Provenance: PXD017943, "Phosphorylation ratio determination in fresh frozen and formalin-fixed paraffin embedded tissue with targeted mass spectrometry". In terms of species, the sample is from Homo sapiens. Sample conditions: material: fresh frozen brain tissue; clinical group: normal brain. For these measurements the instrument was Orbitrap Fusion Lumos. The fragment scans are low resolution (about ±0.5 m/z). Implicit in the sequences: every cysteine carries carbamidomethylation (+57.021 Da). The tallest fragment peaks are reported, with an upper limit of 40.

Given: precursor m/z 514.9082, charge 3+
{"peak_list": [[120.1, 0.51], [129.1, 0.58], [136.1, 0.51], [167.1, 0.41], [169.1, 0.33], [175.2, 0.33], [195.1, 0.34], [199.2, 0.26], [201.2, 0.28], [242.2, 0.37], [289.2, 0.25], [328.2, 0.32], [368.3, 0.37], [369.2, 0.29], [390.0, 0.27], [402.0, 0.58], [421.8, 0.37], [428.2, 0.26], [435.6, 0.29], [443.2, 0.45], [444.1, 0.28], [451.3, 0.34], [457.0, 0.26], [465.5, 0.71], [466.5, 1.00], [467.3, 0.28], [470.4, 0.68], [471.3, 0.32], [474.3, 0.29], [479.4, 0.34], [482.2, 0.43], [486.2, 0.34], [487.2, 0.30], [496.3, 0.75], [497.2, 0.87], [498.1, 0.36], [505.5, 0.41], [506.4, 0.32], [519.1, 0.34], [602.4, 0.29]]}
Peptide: LQPS(ph)PPPLS(ph)PPPR
Match probability: 0.99
Molecular formula: C64H105N17O23P2
Theoretical neutral mass: 1541.7044 Da
Share of listed intensity explained: 17%
Cleavages seen: 3 of 12
From protein: Voltage-gated potassium channel KCNC2 (KCNC2, Q96PR1)
Residues: 54-66
Order not shown by the fragments: L1-Q2, P3-S9
Ions assigned:
175.2 y1
466.5 y4
242.2 b2
602.4 b6-H3PO4 or y11-H3PO4++
482.2 prec-H3PO4+++
467.3 y4 isotope